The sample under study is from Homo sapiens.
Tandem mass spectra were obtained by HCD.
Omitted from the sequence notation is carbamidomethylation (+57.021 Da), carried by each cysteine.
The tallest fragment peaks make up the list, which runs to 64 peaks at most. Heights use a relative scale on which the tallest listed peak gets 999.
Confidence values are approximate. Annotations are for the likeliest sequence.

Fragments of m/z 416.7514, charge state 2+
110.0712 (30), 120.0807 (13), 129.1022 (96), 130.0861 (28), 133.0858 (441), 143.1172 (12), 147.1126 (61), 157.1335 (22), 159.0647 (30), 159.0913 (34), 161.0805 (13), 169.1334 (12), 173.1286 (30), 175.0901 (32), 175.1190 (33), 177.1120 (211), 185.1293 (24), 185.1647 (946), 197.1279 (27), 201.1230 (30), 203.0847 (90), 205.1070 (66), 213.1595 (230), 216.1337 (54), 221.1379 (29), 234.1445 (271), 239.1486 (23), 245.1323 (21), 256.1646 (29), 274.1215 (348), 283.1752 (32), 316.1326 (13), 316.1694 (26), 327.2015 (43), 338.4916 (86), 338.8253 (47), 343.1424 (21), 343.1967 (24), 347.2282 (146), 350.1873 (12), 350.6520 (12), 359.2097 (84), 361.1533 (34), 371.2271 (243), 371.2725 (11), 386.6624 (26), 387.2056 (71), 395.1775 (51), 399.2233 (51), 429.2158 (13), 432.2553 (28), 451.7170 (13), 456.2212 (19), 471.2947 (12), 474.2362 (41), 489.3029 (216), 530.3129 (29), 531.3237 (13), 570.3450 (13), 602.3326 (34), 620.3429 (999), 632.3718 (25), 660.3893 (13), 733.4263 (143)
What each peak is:
m/z 147.1126: y1
m/z 234.1445: y2
m/z 347.2282: y3
m/z 489.3029: y5
m/z 620.3429: y6
m/z 733.4263: y7
m/z 213.1595: b2
m/z 129.1022: y1-H2O
m/z 130.0861: y1-NH3
m/z 216.1337: y2-H2O
m/z 201.1230: y4-NH3^2
m/z 471.2947: y5-H2O
m/z 602.3326: y6-H2O
m/z 185.1647: a2
m/z 157.1335: internal-AL-CO
m/z 175.0901: internal-MA-CO
m/z 185.1293: internal-AL
m/z 203.0847: internal-MA
m/z 245.1323: internal-IM
m/z 256.1646: internal-AAL
m/z 274.1215: internal-MAA
m/z 316.1694: internal-IMA
m/z 343.1967: internal-AALS
m/z 387.2056: internal-IMAA
Match: VIMAALSK
Est. probability: 99%
Share of listed intensity explained: 67% | Bonds covered: 6 of 7 | Source protein: NCK-interacting protein with SH3 domain (NCKIPSD, Q9NZQ3) | Position in protein: 572-579 | Taxon: Homo sapiens | Observed mass: 831.488 Da | Order not shown by the fragments: none